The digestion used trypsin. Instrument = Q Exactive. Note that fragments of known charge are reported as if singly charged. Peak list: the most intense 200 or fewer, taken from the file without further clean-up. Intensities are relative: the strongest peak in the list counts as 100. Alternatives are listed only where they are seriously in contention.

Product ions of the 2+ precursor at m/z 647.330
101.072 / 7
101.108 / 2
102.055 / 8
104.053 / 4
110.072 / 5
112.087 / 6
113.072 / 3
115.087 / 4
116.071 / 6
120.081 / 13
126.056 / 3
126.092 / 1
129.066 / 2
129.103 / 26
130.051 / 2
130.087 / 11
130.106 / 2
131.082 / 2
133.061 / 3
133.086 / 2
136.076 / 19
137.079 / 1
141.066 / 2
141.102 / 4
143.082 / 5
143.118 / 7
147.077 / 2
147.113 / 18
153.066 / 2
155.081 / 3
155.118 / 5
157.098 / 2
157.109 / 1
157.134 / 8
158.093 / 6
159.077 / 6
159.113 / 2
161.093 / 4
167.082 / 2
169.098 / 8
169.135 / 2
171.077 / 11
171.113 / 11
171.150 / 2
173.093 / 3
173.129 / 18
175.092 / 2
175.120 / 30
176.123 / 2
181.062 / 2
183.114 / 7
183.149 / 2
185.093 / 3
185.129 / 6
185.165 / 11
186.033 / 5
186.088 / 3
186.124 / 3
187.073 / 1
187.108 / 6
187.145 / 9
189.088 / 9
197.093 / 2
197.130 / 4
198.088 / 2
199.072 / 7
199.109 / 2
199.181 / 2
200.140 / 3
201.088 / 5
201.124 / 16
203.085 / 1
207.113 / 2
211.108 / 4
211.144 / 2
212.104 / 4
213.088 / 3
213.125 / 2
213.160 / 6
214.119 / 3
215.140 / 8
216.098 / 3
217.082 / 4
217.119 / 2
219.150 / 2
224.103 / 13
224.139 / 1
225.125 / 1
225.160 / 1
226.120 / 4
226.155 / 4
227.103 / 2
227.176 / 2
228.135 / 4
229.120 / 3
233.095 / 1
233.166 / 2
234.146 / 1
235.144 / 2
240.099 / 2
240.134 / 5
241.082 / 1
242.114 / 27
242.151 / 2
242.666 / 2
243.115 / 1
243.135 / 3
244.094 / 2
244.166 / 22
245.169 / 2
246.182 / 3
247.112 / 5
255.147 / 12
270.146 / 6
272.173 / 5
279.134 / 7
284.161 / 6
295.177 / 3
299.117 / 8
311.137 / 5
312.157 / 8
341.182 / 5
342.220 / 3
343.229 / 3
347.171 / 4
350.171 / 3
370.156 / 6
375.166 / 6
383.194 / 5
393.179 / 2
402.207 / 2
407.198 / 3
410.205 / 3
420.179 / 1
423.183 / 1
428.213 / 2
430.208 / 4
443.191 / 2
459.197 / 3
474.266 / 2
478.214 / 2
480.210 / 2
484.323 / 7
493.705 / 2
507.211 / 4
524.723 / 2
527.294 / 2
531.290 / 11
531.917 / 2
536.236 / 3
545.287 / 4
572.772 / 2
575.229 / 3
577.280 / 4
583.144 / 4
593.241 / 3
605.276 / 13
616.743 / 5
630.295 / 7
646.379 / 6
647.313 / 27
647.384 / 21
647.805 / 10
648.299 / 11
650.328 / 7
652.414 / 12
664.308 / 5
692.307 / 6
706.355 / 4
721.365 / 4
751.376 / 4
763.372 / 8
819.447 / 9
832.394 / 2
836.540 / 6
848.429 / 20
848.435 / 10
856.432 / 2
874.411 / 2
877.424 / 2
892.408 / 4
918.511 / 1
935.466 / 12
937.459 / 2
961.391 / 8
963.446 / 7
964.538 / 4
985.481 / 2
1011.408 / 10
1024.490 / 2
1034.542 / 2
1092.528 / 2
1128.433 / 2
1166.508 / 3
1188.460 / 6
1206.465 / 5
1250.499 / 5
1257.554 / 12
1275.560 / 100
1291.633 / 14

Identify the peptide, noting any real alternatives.
* ASTVSPGGYMVPK (confidence 99%)

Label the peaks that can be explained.
ion	m/z
imm K	101.108
imm M	104.053
y1-H2O	129.103
y1-NH3	130.087
y1-H2O isotope	130.106
a2	131.082
imm Y	136.076
imm Y isotope	137.079
b2-H2O	141.066
y1	147.113
b2	159.077
y2-H2O	226.155
b3-H2O	242.114
y2	244.166
y2 isotope	245.169
b4-H2O	341.182
b5-H2O	428.213
y7	751.376
y8	848.435
y9	935.466
y10	1034.542